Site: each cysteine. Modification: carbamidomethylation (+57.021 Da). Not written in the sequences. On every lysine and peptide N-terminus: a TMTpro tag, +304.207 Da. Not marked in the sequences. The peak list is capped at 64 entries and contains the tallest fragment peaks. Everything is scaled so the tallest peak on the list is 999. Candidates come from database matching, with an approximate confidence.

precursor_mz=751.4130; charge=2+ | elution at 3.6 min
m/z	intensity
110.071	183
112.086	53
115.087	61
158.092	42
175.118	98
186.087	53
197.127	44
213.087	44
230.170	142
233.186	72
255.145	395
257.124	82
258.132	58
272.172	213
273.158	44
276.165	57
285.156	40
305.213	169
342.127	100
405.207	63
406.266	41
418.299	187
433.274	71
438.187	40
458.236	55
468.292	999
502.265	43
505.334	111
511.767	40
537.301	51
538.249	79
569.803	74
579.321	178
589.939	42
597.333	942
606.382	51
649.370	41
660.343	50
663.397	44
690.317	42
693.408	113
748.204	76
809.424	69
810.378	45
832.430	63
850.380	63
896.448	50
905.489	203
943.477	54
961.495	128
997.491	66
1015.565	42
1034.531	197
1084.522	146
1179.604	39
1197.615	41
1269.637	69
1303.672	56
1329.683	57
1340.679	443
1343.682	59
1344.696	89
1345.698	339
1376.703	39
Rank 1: LSTSPDEPVPR
Estimated probability: 99%
Also possible: none
Molecular formula: C59[13C]7H109N15[15N]2O22
Theoretical neutral mass: 1500.8109 Da
Precursor mass error: +0.4 ppm
Cleavages seen: 8 of 10
From protein: Long-chain fatty acid transport protein 6 (SLC27A6, Q9Y2P4)
Position in protein: 197-207
Taxon: Homo sapiens
Peak assignments:
R-NH3 immonium: 112.09
y1-NH3: 158.09
y1: 175.12
int PV: 197.13
int PD: 213.09
y2-NH3: 255.15
y2: 272.17
tag ion: 305.21
int PDE: 342.13
y7++: 405.21
b1: 418.30
y4: 468.29
b2: 505.33
int PDEPV: 538.25
y5-H2O: 579.32
y5: 597.33
b3: 606.38
b4: 693.41
y7: 809.42
y8: 896.45
b6: 905.49
y9: 997.49
b7: 1034.53
y10: 1084.52

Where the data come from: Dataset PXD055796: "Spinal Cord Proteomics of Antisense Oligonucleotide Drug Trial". The sample was sourced from Homo sapiens. Recorded for this sample: run type: fraction series; material: spinal cord tissue; extract: high-pH reversed-phase peptide fraction; fraction: 58. Enzyme used for proteolysis: trypsin. Which instrument and fragmentation? Orbitrap Astral and HCD.